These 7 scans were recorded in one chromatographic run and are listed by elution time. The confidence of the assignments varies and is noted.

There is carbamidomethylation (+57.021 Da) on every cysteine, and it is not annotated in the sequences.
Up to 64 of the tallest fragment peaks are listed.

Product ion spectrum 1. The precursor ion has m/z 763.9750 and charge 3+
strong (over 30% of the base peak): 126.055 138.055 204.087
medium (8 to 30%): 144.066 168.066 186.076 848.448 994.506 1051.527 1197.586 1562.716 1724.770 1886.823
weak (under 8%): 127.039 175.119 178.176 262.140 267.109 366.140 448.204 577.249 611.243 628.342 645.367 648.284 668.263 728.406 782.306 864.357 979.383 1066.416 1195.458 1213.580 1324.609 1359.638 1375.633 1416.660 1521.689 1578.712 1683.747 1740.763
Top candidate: HQ(deam)SEQGNQGQESDSEAEGEDK
Confidence: probable, 85%
Identified fragments:
m/z 262.140: y2
m/z 267.109: b2
m/z 448.204: y4
m/z 577.249: y5
m/z 611.243: b5
m/z 648.284: y6
m/z 668.263: b6
m/z 782.306: b7
m/z 864.357: y8
m/z 979.383: y9
m/z 1066.416: y10
m/z 1195.458: y11

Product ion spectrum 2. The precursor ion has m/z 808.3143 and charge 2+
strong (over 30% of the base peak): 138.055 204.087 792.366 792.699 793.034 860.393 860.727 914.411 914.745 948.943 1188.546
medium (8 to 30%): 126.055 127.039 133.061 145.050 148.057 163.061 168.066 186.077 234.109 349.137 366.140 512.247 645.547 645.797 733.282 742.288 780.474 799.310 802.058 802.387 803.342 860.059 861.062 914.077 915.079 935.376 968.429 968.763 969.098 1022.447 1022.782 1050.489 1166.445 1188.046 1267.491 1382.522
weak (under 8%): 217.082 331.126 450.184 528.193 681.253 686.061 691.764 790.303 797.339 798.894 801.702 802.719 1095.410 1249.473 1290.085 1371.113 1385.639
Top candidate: EIYCHMTCATDTN
Confidence: probable, 85%
Identified fragments:
m/z 133.061: y1
m/z 217.082: y2-NH3
m/z 234.109: y2
m/z 331.126: y3-H2O
m/z 349.137: y3
m/z 450.184: y4
m/z 681.253: y6
m/z 691.764: b11^2
m/z 733.282: b12-H2O^2
m/z 742.288: b12^2
m/z 799.310: precursor-H2O^2
m/z 935.376: b7
m/z 1095.410: b8
m/z 1166.445: b9
m/z 1249.473: b10-H2O
m/z 1267.491: b10
m/z 1382.522: b11

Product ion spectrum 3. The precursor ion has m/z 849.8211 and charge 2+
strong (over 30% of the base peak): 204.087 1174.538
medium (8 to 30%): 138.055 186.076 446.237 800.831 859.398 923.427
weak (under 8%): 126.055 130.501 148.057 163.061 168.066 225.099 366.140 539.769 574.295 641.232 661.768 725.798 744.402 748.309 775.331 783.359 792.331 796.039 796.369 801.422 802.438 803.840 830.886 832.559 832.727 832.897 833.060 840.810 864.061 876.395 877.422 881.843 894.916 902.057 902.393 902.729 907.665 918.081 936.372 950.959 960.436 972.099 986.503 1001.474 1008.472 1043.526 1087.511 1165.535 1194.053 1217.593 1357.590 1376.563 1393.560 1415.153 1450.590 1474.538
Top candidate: unknown

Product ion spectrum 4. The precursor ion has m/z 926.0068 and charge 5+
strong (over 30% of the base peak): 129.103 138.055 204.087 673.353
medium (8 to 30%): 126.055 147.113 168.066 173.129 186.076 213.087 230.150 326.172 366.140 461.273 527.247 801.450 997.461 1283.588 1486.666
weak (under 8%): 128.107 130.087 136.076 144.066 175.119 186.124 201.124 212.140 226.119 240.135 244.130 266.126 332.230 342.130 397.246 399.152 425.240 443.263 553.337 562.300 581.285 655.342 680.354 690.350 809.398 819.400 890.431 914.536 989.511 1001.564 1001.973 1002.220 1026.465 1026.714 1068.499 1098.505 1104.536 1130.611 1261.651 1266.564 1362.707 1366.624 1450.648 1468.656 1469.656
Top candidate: VTKPDLVHQEAVDKEES(ph)YES(ph)SGEHES(ph)LTMESLKPDEGKK
Confidence: unlikely, 10%
Runners-up: VTKPDLVHQEAVDKEES(ph)YESS(ph)GEHES(ph)LTMESLKPDEGKK - unlikely, 10%; VTKPDLVHQEAVDKEES(ph)YES(ph)S(ph)GEHESLTMESLKPDEGKK - unlikely, 10%; VTKPDLVHQEAVDKEESYES(ph)S(ph)GEHES(ph)LTMESLKPDEGKK - unlikely, 10%
Identified fragments for the first candidate:
m/z 129.103: y1-H2O
m/z 130.087: y1-NH3
m/z 136.076: imm. Y
m/z 147.113: y1
m/z 173.129: a2
m/z 201.124: b2
m/z 326.172: int PDL
m/z 332.230: y3
m/z 342.130: int PDE
m/z 399.152: int PDEG
m/z 425.240: int PDLV
m/z 443.263: y4-H2O
m/z 461.273: y4
m/z 527.247: int PDEGK
m/z 562.300: int PDLVH
m/z 655.342: y6-H2O
m/z 673.353: y6
m/z 801.450: y7
m/z 914.536: y8
m/z 1001.564: y9
m/z 1130.611: y10
m/z 1261.651: y11
m/z 1362.707: y12

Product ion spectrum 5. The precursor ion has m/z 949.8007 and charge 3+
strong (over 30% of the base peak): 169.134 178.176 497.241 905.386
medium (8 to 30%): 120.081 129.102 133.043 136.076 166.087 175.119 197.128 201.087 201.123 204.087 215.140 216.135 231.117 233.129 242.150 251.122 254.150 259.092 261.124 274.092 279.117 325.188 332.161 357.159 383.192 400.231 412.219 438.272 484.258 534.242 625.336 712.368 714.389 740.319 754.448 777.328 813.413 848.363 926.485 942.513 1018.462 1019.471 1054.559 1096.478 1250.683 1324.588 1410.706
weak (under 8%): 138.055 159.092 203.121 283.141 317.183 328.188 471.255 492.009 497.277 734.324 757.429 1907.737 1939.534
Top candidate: MFMSELSGNVIDICPVGALTSKPYAF
Confidence: probable, 90%
Identified fragments:
m/z 120.081: imm. F
m/z 133.043: imm. C(cam)
m/z 136.076: imm. Y
m/z 166.087: y1
m/z 242.150: int GAL
m/z 251.122: a2
m/z 254.150: int PVG
m/z 279.117: b2
m/z 317.183: int TSK
m/z 325.188: int PVGA
m/z 328.188: int VID
m/z 332.161: int PYA
m/z 357.159: int CPV
m/z 438.272: int PVGAL
m/z 497.241: y4
m/z 625.336: y5
m/z 712.368: y6
m/z 813.413: y7
m/z 1054.559: y10
m/z 1096.478: b10
m/z 1250.683: y12
m/z 1324.588: b12
m/z 1410.706: y13

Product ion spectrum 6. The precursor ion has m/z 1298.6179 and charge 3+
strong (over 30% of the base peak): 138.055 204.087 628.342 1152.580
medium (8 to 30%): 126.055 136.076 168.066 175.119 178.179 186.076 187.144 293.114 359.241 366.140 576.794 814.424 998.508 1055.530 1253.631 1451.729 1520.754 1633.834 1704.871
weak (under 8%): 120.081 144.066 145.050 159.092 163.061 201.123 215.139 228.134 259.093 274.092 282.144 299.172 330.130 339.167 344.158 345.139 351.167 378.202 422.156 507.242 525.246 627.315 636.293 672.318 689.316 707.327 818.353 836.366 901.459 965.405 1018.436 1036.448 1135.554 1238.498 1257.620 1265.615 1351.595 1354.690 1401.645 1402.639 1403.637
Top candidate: TLYEEAEEASDISQQVANLAIS(ph)PTTPGPSWPGDALR
Confidence: confident, 99%
Identified fragments:
m/z 136.076: imm. Y
m/z 159.092: imm. W
m/z 175.119: y1
m/z 187.144: a2
m/z 201.123: int IS
m/z 215.139: b2
m/z 228.134: int QV
m/z 259.093: int EE
m/z 293.114: int YE
m/z 299.172: int QVA
m/z 330.130: int EEA
m/z 339.167: int PGPS
m/z 344.158: int SQQ
m/z 359.241: y3
m/z 378.202: b3
m/z 422.156: int YEE
m/z 507.242: b4
m/z 525.246: int PGPSW
m/z 576.794: y11^2
m/z 627.315: y12^2
m/z 628.342: y6
m/z 636.293: b5
m/z 689.316: b6-H2O
m/z 707.327: b6
m/z 814.424: y7
m/z 818.353: b7-H2O
m/z 836.366: b7
m/z 901.459: y8
m/z 965.405: b8
m/z 998.508: y9
m/z 1018.436: b9-H2O
m/z 1036.448: b9
m/z 1055.530: y10
m/z 1135.554: y11-NH3
m/z 1152.580: y11
m/z 1238.498: b11
m/z 1253.631: y12
m/z 1351.595: b12
m/z 1354.690: y13
m/z 1451.729: y14
m/z 1520.754: y15-H3PO4
m/z 1633.834: y16-H3PO4
m/z 1704.871: y17-H3PO4

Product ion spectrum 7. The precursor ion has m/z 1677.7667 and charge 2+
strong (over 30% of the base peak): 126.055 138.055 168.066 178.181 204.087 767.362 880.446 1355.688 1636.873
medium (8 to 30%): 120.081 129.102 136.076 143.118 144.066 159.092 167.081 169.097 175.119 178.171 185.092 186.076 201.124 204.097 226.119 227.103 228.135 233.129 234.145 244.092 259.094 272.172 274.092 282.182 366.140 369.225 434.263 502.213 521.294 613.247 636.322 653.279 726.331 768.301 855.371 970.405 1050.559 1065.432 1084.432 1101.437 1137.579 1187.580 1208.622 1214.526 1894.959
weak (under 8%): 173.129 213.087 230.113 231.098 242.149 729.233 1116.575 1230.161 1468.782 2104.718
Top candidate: T(ph)TTSEELEDMLESGNPAIFASGIIMDSSISK selected as M+1
Confidence: possible, 40%
Runners-up: TTTS(ph)EELEDMLESGNPAIFASGIIMDSSISK selected as M+1 - unlikely, 20%; TT(ph)TSEELEDMLESGNPAIFASGIIMDSSISK selected as M+1 - unlikely, 20%; TTT(ph)SEELEDMLESGNPAIFASGIIMDSSISK selected as M+1 - unlikely, 10%
Identified fragments for the first candidate:
m/z 120.081: imm. F
m/z 129.102: y1-H2O
m/z 185.092: b2-H3PO4
m/z 234.145: y2
m/z 282.182: int PAI
m/z 434.263: y4
m/z 502.213: b5-H3PO4
m/z 521.294: y5
m/z 636.322: y6
m/z 729.233: b6
m/z 767.362: y7
m/z 880.446: y8
m/z 1050.559: y10
m/z 1137.579: y11
m/z 1208.622: y12
m/z 1355.688: y13
m/z 1468.782: y14
m/z 1636.873: y16
m/z 1894.959: y19

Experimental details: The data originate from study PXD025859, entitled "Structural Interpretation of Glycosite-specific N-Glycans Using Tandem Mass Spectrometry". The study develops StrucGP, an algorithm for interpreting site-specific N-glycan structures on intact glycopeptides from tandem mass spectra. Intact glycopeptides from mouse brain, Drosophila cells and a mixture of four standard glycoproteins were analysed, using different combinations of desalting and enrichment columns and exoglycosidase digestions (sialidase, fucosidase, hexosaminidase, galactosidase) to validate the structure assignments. Recorded for this sample: organism: Mus musculus; material: brain; treatment: untreated; extract: MAX glycopeptide enrichment. Proteins were cut into peptides with trypsin. Fragmentation: HCD; instrument: Orbitrap Fusion Lumos.